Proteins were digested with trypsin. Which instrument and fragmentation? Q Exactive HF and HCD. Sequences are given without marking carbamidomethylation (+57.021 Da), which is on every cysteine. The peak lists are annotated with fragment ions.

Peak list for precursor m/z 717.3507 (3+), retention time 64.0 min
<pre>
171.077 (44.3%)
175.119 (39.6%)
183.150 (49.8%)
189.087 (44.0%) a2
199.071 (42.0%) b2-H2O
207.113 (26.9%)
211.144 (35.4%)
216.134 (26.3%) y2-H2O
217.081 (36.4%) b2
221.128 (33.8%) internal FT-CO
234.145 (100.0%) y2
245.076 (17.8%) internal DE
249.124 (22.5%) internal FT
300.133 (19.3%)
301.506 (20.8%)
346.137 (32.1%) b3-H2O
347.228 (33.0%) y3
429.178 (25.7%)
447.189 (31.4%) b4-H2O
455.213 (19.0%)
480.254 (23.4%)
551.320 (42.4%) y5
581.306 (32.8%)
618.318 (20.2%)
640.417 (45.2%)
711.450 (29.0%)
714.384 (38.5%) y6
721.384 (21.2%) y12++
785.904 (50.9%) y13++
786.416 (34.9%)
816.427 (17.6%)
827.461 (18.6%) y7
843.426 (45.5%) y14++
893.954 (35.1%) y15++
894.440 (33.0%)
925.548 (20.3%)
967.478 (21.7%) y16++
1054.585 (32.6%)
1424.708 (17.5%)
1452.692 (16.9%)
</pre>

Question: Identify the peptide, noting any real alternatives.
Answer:
#1 ESFTDEETERVLYGFLSK (99%)